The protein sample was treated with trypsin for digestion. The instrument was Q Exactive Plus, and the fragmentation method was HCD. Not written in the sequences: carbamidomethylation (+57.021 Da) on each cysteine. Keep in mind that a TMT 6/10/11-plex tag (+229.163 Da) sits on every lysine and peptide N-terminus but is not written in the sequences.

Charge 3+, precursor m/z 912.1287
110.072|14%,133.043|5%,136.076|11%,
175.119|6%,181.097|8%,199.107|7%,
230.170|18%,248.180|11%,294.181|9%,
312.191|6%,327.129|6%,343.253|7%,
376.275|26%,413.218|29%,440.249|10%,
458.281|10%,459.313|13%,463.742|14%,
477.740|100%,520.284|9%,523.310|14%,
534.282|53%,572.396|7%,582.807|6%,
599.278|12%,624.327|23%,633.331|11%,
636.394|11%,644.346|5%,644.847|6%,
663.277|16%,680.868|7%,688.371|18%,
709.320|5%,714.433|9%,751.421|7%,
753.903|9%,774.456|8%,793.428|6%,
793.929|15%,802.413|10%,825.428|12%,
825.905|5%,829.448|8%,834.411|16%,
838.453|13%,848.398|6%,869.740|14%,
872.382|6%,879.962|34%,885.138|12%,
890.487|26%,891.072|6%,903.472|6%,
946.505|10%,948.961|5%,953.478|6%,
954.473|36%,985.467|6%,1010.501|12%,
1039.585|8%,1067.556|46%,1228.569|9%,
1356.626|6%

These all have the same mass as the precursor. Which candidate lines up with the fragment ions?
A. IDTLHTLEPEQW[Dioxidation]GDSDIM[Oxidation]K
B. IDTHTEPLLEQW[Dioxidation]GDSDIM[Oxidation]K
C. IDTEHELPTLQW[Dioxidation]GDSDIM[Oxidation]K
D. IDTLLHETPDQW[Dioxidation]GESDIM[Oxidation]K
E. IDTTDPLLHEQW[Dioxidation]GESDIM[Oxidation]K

Option C. The number of matched b and y ions is 13 for A, 14 for B, 23 for C, 8 for D and 8 for E.

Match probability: 90%
Marked peaks: {"y1": 376.275, "y2": 523.310, "y3": 636.394, "y4": 751.421, "y5": 838.453, "y6": 953.478, "y7": 1010.501, "y8": 1228.569, "y9": 1356.626, "y12^2": 834.411, "b1": 343.253, "b2": 458.281, "b4": 688.371, "b5": 825.428, "b5^2": 413.218, "b6": 954.473, "b6^2": 477.740, "b7": 1067.556, "b7^2": 534.282, "b8^2": 582.807, "b9^2": 633.331, "b11^2": 753.903, "b14^2": 948.961, "y2-CH4SO": 459.313, "y3-CH4SO": 572.396, "y5-CH4SO": 774.456, "y7-CH4SO": 946.505, "y12-CH4SO^2": 802.413, "b9-H2O^2": 624.327, "b10-H2O^2": 680.868, "int PT-H2O": 181.097, "int PT": 199.107, "int LPT-H2O": 294.181, "int LPT": 312.191, "int PTLQ": 440.249, "imm H": 110.072, "whole tag": 230.170}